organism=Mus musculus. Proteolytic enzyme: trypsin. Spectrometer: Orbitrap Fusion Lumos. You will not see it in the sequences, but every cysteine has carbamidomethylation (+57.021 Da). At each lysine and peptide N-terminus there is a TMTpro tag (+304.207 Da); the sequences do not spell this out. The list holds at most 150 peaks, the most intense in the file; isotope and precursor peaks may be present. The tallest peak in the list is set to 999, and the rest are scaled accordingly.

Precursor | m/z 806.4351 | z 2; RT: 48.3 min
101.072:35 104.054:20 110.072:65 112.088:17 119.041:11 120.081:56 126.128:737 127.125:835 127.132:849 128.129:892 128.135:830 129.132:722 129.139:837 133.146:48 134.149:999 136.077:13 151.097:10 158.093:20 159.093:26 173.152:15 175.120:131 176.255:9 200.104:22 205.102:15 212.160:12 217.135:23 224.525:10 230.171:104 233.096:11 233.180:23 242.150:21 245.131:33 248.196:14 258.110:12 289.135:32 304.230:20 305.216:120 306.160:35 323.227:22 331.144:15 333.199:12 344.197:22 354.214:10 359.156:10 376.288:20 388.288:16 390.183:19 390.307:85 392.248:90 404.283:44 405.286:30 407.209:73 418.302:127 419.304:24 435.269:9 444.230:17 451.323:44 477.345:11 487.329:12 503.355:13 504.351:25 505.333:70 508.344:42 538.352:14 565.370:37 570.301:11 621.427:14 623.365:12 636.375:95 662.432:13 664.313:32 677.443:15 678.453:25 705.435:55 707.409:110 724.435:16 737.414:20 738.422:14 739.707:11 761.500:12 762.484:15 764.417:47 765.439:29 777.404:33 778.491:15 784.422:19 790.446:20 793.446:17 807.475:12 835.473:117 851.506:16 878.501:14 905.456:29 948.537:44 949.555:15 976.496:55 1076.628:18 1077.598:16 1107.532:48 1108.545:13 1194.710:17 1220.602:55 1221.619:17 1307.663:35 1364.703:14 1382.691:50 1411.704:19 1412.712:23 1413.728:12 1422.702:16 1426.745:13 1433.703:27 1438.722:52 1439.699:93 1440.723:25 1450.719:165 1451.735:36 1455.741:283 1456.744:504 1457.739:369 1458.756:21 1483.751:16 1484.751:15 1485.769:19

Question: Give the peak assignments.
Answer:
mz,ion
175.12,y(1) +R
306.16,y(2) +M
407.21,y(3) +T
664.31,y(5) +QE
777.40,y(6) +L
905.46,y(7) +Q
976.50,y(8) +A
1107.53,y(9) +M
1220.60,y(10) +L
392.25,b(1) +S
505.33,b(2) +L
636.38,b(3) +M
707.41,b(4) +A
835.47,b(5) +Q
1076.63,b(7) +LQ
158.09,y(1)-NH3
289.14,y(2)-NH3
390.18,y(3)-NH3
444.23,y(7)-H2O(2+)
487.33,b(2)-H2O
477.35,a(2)
807.48,a(5)
331.14,MAQ internal
359.16,QET internal
101.07,immonium Q
104.05,immonium M
112.09,immonium R-NH3
305.22,tag ion
126.13,reporter
127.13,reporter
127.13,reporter
128.13,reporter
128.14,reporter
129.13,reporter
129.14,reporter
133.15,reporter
134.15,reporter
1108.55,y(9) isotope

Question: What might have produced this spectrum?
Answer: SLMAQLQETMR (prob. 99%)